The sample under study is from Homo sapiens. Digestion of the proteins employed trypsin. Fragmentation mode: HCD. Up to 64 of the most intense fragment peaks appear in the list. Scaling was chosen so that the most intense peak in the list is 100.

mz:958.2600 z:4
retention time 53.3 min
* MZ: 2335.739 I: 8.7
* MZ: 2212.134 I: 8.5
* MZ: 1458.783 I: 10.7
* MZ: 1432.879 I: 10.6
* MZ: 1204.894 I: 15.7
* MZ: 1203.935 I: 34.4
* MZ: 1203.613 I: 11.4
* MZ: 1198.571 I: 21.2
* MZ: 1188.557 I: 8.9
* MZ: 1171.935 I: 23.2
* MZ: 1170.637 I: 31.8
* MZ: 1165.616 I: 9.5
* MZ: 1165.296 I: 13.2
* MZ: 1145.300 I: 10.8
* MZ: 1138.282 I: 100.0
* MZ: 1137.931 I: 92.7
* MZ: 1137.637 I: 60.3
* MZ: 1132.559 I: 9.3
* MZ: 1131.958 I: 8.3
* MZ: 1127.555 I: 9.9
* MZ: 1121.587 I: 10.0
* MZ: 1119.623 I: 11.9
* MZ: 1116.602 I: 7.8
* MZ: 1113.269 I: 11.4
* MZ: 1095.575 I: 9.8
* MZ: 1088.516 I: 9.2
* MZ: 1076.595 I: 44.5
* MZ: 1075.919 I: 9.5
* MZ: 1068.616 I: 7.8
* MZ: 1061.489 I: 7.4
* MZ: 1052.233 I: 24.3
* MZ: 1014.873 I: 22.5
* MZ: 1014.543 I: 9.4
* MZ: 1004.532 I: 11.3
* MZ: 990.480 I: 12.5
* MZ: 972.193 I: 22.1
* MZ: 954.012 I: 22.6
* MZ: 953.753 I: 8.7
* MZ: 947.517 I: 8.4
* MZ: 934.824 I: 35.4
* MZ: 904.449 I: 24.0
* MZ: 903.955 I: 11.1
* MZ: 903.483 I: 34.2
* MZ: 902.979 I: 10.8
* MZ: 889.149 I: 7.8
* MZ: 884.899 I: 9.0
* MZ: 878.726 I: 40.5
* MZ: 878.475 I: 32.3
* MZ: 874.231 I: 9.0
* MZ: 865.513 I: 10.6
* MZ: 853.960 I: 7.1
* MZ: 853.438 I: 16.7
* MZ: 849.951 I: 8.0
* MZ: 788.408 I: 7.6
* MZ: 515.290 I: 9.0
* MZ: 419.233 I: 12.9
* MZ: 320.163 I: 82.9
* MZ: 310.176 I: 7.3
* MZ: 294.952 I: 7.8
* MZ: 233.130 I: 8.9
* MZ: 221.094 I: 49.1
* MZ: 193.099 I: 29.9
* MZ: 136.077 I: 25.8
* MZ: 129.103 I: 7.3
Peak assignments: 310.176 -> y2 +YK | 865.513 -> y7 | 1014.543 -> y28^3+ | 1052.233 -> y29^3+ +L | 1075.919 -> y30^3+ +A | 1170.637 -> y33^3+ +VGQ | 221.094 -> b2 +GY | 320.163 -> b3 +V | 419.233 -> b4 +V | 129.103 -> y1-H2O | 1116.602 -> y21-NH3^2+ | 193.099 -> a2 | 953.753 -> precursor-NH3^4+ | 136.077 -> Imm-Y | 954.012 -> precursor-NH3^4+ isotope | 1014.873 -> y28^3+ isotope
Sequence: GYVVGQALQLHADVENQSGKDTSPVVASLLQKVSYK as its M+1 isotope [very low, 35%]; GYVVGQALQLHADVEN(+0.98)QSGKDTSPVVASLLQKVSYK [very low, 10%]; GYVVGQALQ(+0.98)LHADVENQSGKDTSPVVASLLQKVSYK [very low, 5%]; GYVVGQALQLHADVENQ(+0.98)SGKDTSPVVASLLQKVSYK [very low, 5%]
Precursor neutral mass: 3829.011 Da (M+1 peak)